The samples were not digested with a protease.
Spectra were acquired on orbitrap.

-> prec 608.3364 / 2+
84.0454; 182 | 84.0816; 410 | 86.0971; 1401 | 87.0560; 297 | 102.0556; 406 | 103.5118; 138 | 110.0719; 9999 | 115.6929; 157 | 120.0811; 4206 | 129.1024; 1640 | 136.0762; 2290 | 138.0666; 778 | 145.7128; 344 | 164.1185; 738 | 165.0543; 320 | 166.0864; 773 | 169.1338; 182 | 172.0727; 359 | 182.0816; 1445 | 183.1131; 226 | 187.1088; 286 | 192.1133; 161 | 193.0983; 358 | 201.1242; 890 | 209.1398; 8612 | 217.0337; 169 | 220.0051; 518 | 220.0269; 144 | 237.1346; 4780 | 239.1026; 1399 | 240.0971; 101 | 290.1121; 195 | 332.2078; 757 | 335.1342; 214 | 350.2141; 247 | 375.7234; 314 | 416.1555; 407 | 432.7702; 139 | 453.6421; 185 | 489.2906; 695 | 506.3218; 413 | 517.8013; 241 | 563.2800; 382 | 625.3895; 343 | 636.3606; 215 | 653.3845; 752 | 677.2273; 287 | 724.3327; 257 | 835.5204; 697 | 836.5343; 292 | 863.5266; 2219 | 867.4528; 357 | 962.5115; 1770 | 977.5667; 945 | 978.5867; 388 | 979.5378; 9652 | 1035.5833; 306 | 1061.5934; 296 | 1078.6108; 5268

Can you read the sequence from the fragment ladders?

For the precursor at m/z 608.3364 in charge state 2+, the neutral mass is 1214.658 Da.

y ladder, starting at 19.018 for water plus a proton, read from the C-terminus:
y1 182.0816: +163.0638 = Y
y2 239.1026: +57.0210 = G
y 563.2800: +324.1774 = an unread stretch
y 979.5378: +416.2578 = an unread stretch
y 1078.6108: +99.0730 = V
Beyond the last y ion, up to the whole peptide (MH+): 137.05 = H

From the N-terminus, the b series, with one proton (1.007) as its origin:
b2 237.1346: +236.1273 = a gap that may be H + V (this step gives no order)
b3 350.2141: +113.0795 = L/I
b4 506.3218: +156.1077 = R
b5 653.3845: +147.0627 = F
b7 863.5266: +210.1421 = a gap that may be L/I + P (this step gives no order)
b8 977.5667: +114.0401 = N
The whole peptide (MH+ - H2O) lies 220.09 above the last b ion, matching a gap that may be G + Y (this step gives no order)

Reading, N- to C-terminus: HVLRF[210.1421]NGY (unresolved stretches are given as masses). L = Leu or Ile.

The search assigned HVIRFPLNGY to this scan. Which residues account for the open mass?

210.1421 Da is PL, whose residues add up to 210.137.
The whole peptide comes to 1214.656 Da, against 1214.658 measured.

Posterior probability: 0.99
Ions assigned:
  86.0971 imm. L/I
  87.0560 imm. N
  110.0719 imm. H
  120.0811 imm. F
  136.0762 imm. Y
  172.0727 internal-NG
  182.0816 y1
  209.1398 a2
  237.1346 b2
  239.1026 y2
  332.2078 b3-H2O
  335.1342 y3-H2O
  350.2141 b3
  375.7234 b6(2+)
  489.2906 b8(2+)
  506.3218 b4
  517.8013 b9(2+)
  563.2800 y5
  625.3895 a5
  636.3606 b5-NH3
  653.3845 b5
  863.5266 b7
  962.5115 y8-NH3
  977.5667 b8
  979.5378 y8
  1061.5934 y9-NH3
  1078.6108 y9